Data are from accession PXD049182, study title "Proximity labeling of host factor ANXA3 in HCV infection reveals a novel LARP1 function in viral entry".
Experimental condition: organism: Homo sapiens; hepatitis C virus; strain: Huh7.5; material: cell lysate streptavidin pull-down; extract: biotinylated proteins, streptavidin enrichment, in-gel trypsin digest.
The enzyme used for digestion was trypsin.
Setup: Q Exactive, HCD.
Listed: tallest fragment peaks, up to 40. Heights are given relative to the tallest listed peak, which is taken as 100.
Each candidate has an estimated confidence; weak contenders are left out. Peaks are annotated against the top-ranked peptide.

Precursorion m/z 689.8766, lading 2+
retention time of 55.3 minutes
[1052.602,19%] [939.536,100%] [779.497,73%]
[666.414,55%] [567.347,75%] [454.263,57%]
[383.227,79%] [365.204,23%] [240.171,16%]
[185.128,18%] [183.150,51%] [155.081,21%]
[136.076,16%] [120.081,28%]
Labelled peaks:
185.128,y1
383.227,y3
454.263,y4
567.347,y5
666.414,y6
779.497,y7
939.536,y8
1052.602,y9
155.081,internal-GP
First choice: GDGPIC(+57.02)LVLAPTR(+10.01) (high)
Modified residues: carbamidomethylation on C6 and a heavy SILAC label on R13
Error: +5.3 ppm
Backbone bonds with an ion: 8 of 12
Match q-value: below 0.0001
Observed mass: 1377.739 Da